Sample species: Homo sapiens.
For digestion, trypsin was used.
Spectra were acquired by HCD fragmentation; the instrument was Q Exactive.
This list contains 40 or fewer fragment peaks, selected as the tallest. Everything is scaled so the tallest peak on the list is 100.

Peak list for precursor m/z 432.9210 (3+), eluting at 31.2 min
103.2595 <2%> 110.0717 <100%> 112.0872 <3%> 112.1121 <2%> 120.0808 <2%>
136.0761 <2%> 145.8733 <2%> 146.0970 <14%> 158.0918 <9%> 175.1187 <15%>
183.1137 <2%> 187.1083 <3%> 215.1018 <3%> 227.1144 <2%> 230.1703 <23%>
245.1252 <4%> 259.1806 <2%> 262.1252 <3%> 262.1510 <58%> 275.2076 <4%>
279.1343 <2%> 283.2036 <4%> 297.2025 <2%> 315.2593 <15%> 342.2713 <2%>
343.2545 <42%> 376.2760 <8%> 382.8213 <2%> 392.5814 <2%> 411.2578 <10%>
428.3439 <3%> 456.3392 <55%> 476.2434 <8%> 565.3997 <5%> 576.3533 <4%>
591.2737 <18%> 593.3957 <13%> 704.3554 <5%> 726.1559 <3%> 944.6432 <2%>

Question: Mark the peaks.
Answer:
immonium H 110.0717
immonium R-NH3 112.0872
y1-NH3 158.0918
y1 175.1187
int. DV-CO 187.1083
int. DV 215.1018
intact tag 230.1703
y2-NH3 245.1252
y2 262.1510
b3^2 297.2025
a1 315.2593
b1 343.2545
b5^2 411.2578
a2 428.3439
b2 456.3392
y4 476.2434
a3 565.3997
y5 591.2737
b3 593.3957
y6 704.3554

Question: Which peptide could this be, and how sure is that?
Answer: [+229.1629]-ILHLDVDSR - secure

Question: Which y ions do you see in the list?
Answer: y1, y2, y4, y5 and y6.

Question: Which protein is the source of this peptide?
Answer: Integrin alpha-7 (ITGA7, Q13683), residues 945 to 953.

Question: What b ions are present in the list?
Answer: b1, b2, b3 and b5.